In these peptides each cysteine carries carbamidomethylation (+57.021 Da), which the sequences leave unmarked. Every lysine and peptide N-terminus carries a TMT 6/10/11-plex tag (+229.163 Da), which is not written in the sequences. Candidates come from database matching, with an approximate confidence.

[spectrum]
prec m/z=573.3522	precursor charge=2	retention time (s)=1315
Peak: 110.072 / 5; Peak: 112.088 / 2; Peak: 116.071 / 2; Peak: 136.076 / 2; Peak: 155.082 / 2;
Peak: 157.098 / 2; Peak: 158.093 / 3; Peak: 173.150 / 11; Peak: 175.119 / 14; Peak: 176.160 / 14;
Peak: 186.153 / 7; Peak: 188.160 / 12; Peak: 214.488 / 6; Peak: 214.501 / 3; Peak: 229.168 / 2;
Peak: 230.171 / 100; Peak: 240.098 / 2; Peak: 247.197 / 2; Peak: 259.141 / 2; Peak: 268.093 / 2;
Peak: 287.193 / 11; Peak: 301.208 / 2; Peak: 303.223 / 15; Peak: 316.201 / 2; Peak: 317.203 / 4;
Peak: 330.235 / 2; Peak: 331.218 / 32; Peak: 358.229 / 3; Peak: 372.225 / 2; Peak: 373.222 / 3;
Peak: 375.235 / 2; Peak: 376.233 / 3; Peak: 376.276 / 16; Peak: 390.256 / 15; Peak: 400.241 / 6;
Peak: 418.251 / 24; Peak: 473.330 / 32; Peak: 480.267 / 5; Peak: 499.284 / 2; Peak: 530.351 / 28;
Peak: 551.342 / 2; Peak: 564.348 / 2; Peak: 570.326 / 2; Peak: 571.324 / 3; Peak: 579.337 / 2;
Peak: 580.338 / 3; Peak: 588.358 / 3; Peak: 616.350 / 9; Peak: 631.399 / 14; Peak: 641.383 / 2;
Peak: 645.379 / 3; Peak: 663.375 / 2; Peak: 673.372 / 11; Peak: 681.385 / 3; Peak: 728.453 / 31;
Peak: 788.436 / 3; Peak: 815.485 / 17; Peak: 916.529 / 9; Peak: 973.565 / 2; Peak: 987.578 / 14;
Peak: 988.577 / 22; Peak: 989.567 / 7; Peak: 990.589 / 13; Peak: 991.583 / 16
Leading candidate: TSPTGPK, 99%
Precursor mass error: +3.6 ppm
Protein: Microtubule-associated protein RP/EB family member 3 (Mapre3, Q6PER3)
Species: Mus musculus
Neutral mass: 1144.690 Da
Order taken from the database: none
Annotated peaks:
- y1, 376.276
- y2, 473.330
- y3, 530.351
- y4, 631.399
- y4²⁺, 316.201
- y5, 728.453
- y6, 815.485
- b1, 331.218
- b2, 418.251
- b4, 616.350
- b5, 673.372
- b2-H2O, 400.241
- a1, 303.223
- a2, 390.256
- a4, 588.358
- a5, 645.379
- prec-H2O²⁺, 564.348
- internal GP, 155.082
- cleaved tag, 230.171

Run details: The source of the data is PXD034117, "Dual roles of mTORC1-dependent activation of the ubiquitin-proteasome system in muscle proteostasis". The origin of the sample is Mus musculus. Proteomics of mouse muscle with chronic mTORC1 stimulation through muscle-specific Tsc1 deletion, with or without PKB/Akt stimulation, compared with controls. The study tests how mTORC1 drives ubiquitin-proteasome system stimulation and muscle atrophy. Sample details: material: skeletal muscle. Proteolysis: trypsin. The instrument was Q Exactive HF.